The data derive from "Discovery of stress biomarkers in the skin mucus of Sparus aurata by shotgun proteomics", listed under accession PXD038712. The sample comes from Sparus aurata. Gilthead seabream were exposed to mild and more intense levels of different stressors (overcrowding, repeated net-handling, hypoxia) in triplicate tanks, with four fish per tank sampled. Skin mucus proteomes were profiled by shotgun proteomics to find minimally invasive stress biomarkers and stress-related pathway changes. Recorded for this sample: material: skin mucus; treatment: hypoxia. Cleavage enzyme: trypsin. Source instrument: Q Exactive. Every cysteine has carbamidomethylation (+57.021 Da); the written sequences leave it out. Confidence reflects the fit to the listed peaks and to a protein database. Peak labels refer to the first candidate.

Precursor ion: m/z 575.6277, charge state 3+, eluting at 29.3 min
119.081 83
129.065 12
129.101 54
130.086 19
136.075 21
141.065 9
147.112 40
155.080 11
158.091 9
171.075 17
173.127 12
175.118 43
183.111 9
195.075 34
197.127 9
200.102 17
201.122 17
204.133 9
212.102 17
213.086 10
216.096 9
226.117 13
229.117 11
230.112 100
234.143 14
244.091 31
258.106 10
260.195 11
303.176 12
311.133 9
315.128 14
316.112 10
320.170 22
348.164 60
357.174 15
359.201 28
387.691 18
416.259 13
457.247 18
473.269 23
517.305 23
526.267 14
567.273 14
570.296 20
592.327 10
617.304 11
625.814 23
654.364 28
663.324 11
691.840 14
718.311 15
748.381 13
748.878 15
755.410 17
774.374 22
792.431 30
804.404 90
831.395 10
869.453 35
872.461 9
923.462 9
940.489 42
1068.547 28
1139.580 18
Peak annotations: y1+ (175.118), y2+ (303.176), y3+ (416.259), y4+ (517.305), y5+ (654.364), y6+ (755.410), y7+ (869.453), y8+ (940.489), y9+ (1068.547), y10+ (1139.580), y10++ (570.296), y12++ (691.840), y13++ (748.381), b2+ (230.112), y1-NH3+ (158.091), y8-NH3+ (923.462), y9-NH3++ (526.267), y11-NH3++ (625.814), b2-H2O+ (212.102), b2-NH3+ (213.086), internal DQA (315.128), internal QLD (357.174), y13++ 13C (748.878)
ID: TQLDQAQANTHTLQR 0.99
PTMs: none
Calculated mass: 1723.8602 Da
Precursor mass error: +0.6 ppm
Backbone bonds with an ion: 12 of 14
Source protein: Sarcolemmal membrane-associated protein (SLMAP, A0A671XU84)
Residues the ladder does not order: T1-Q2, D4-Q5